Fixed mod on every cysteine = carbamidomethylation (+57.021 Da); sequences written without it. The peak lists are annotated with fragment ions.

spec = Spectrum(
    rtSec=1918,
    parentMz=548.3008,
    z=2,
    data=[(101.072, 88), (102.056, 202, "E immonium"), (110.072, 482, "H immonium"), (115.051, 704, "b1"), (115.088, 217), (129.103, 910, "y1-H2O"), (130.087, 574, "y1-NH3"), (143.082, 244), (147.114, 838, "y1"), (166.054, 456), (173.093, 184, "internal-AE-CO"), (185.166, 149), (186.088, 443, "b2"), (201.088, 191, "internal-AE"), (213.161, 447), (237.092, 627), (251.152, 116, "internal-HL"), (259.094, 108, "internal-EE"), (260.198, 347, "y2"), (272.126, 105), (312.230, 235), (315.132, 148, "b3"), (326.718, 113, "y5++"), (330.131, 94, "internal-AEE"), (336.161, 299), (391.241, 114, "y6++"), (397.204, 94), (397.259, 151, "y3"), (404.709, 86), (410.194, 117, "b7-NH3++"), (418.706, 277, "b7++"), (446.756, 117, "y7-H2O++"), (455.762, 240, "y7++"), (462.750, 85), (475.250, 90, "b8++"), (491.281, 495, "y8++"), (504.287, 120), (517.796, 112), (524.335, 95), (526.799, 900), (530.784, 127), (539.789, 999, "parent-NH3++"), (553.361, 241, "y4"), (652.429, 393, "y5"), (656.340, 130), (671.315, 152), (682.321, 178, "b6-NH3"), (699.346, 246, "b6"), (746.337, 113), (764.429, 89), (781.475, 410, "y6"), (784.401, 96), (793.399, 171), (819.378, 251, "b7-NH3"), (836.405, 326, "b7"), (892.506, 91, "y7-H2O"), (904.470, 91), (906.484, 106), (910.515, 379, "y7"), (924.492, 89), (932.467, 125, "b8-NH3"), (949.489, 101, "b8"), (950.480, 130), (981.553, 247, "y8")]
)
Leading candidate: [+43.0058]-AAEEVRHLK [99%]
Mods: carbamylation on the N-terminus | Elemental formula: C46H78N16O15 | Calculated mass: 1094.5833 Da | Error: +3.5 ppm | Explained intensity: 66% | Cleavages seen: 8 of 8 | Protein: Acyl-CoA-binding protein (DBI, P07108) | Observed mass: 1094.587 Da | Order not shown by the fragments: none

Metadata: Species sampled: Homo sapiens. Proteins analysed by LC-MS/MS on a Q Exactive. The sample: method: Q Exactive, LC-MS/MS. Digestion protease: trypsin. Fragmented by HCD.